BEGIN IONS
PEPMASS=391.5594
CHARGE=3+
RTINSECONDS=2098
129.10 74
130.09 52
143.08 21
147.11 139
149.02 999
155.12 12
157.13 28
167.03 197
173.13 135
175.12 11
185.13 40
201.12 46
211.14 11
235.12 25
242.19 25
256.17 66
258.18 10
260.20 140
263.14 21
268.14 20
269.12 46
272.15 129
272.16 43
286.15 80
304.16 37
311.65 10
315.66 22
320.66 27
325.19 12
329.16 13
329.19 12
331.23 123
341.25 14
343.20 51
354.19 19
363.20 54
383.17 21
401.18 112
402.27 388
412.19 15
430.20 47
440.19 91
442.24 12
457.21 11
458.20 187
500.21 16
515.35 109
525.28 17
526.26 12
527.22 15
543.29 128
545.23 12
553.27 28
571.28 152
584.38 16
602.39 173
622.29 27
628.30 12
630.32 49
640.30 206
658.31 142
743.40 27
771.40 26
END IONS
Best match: ERN(deam)GLSLAALK
Certainty: 99%
Also possible: nothing close
Molecular formula: C50H89N15O17; Explained intensity: 64%; Backbone bonds with an ion: 9 of 10; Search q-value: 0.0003; From protein: Histone H1.5 (H1-5, P16401); Location: 56-66; Taxon: Homo sapiens; Precursor neutral mass: 1171.656 Da; Residues whose order the peaks leave open: E1-R2
Assigned peaks:
  402.27 y4
  640.30 b6-H2O
  458.20 b4
  602.39 y6
  571.28 b5
  658.31 b6
  260.20 y2
  147.11 y1
  173.13 internal LS-CO
  543.29 a5
  331.23 y3
  401.18 b3
  515.35 y5
  440.19 b4-H2O
  286.15 b2
  129.10 y1-H2O
  256.17 internal LAA
  130.09 y1-NH3
  343.20 internal SLAA
  630.32 a6
  430.20 a4
  201.12 internal LS
  269.12 b2-NH3
  272.16 internal SLA
  185.13 internal LA
  157.13 internal LA-CO
  553.27 b5-H2O
  320.66 b6-H2O^2
  743.40 a7
  771.40 b7
  242.19 y2-H2O
  383.17 b3-H2O
  143.08 internal AA
  268.14 b2-H2O
  584.38 y6-H2O
  329.16 internal RN(deam)G
  442.24 internal RN(deam)GL
  258.18 y5^2

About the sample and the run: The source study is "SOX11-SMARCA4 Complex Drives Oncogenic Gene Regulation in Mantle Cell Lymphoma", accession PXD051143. Sample species: Homo sapiens. The sample: strain: JVM2; material: nuclear protein extract; genotype: BioID2 only (control); treatment: doxycycline 0.1 ug/mL and biotin 50 uM; time: 24 h; extract: streptavidin pull-down of biotinylated proteins. The protein sample was treated with trypsin for digestion. Acquired on Orbitrap Fusion Lumos with HCD.